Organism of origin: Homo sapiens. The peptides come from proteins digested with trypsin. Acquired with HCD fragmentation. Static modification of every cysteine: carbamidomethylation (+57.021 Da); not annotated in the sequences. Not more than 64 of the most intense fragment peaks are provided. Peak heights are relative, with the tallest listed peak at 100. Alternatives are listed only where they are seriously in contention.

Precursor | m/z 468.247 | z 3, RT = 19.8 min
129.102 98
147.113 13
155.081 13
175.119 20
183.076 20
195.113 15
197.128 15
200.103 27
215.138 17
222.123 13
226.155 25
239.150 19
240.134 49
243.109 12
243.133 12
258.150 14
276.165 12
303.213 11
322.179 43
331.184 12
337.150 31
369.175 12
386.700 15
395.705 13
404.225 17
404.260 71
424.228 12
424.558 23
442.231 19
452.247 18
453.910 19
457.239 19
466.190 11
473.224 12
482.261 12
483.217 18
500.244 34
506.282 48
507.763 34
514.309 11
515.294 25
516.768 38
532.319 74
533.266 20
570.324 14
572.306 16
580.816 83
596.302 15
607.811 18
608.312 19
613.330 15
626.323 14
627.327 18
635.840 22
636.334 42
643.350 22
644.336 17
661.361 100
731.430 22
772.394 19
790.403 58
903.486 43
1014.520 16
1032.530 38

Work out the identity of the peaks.
147.113 = y1, 303.213 = y2, 404.260 = y3, 532.319 = y4, 661.361 = y5, 331.184 = y5(2+), 790.403 = y6, 395.705 = y6(2+), 903.486 = y7, 452.247 = y7(2+), 1032.530 = y8, 516.768 = y8(2+), 580.816 = y9(2+), 243.109 = b2, 500.244 = b4, 613.330 = b5, 129.102 = y1-18, 514.309 = y4-18, 515.294 = y4-17, 258.150 = y4-17(2+), 643.350 = y5-18, 644.336 = y5-17, 322.179 = y5-18(2+), 772.394 = y6-18, 386.700 = y6-18(2+), 1014.520 = y8-18, 507.763 = y8-18(2+), 572.306 = y9-17(2+), 635.840 = y10-18(2+), 636.334 = y10-17(2+), 483.217 = b4-17, 596.302 = b5-17, 215.138 = internal EL-28, 243.133 = internal EL

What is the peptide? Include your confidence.
[+43.0058]-AQKELEEQTRK (99%)

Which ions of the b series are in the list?
b2, b4 and b5.